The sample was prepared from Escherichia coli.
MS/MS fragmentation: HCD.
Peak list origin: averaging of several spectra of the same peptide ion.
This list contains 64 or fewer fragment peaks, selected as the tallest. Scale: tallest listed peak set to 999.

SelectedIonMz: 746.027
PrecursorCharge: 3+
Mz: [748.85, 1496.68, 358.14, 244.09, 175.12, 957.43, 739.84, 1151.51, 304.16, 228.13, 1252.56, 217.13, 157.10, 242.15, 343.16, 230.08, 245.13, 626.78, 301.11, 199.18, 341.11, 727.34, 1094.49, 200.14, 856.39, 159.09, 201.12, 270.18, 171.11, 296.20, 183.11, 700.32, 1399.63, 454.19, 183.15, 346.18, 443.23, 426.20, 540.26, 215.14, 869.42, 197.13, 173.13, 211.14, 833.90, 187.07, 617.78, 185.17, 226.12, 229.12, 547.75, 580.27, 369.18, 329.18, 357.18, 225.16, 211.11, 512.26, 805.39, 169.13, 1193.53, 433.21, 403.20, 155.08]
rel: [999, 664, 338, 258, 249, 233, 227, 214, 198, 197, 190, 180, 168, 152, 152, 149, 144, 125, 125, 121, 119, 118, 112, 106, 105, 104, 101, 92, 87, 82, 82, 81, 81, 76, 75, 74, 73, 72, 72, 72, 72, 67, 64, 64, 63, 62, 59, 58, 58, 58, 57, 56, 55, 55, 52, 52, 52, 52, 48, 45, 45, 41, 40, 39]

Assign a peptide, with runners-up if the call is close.
GVINDAGIPFTGHTEFFEER
Posterior probability: 99%

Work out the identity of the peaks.
| m/z | ion |
|---|---|
| 175.12 | y1 |
| 304.16 | y2 |
| 433.21 | y3 |
| 580.27 | y4 |
| 727.34 | y5 |
| 856.39 | y6 |
| 957.43 | y7 |
| 1094.49 | y8 |
| 547.75 | y8^2+ |
| 1151.51 | y9 |
| 1252.56 | y10 |
| 626.78 | y10^2+ |
| 1399.63 | y11 |
| 700.32 | y11^2+ |
| 1496.68 | y12 |
| 748.85 | y12^2+ |
| 805.39 | y13^2+ |
| 833.90 | y14^2+ |
| 869.42 | y15^2+ |
| 157.10 | b2 |
| 270.18 | b3 |
| 617.78 | y10-H2O^2+ |
| 739.84 | y12-H2O^2+ |
| 171.11 | int(GI) |
| 183.15 | int(IP-CO) |
| 187.07 | int(DA) |
| 200.14 | int(IN-CO) |
| 211.14 | int(IP) |
| 217.13 | int(PF-CO) |
| 228.13 | int(IN) |
| 230.08 | int(ND) |
| 242.15 | int(AGI) |
| 244.09 | int(DAG) |
| 245.13 | int(PF) |
| 301.11 | int(NDA) |
| 343.16 | int(IND) |
| 346.18 | int(PFT) |
| 357.18 | int(DAGI) |
| 358.14 | int(NDAG) |
| 403.20 | int(PFTG) |
| 540.26 | int(PFTGH) |

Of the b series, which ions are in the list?
b2 and b3.

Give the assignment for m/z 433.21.
Peak at m/z 433.21, assigned y3: the last 3 residues (EER), charge 1+.